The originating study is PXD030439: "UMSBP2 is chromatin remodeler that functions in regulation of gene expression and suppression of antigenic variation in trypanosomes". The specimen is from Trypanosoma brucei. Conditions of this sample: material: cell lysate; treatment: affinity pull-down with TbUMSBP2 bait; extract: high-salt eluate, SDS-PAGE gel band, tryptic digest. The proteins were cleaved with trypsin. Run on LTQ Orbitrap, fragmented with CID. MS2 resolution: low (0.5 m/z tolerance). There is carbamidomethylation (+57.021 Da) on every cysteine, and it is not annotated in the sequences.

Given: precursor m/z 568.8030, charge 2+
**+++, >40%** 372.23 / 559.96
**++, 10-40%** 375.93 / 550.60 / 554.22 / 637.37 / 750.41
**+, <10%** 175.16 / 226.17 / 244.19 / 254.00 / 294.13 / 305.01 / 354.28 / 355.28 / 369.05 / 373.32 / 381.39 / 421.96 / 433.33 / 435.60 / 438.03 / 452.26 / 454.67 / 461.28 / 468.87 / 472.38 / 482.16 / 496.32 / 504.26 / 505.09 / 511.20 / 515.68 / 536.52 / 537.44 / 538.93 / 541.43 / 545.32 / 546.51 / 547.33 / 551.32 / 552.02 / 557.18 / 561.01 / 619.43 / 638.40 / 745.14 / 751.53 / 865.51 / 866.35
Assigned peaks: 452.26 y4+; 637.37 y6+ +GK; 750.41 y7+ +I; 375.93 y7++; 865.51 y8+ +D; 468.87 y9++ +A; 504.26 y10++ +A; 369.05 b4-H2O+; 559.96 parent-H2O++; 638.40 y6+ isotope; 751.53 y7+ isotope; 866.35 y8+ isotope
Putative peptide: EAADIGKASFK
Assignment confidence: 0.99
Modified residues: none | Intensity explained: 54% | Cleavages seen: 6 of 10 | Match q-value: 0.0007 | Source protein: Elongation factor 1-alpha 1 (TEF1, P86934) | Residues: 45-55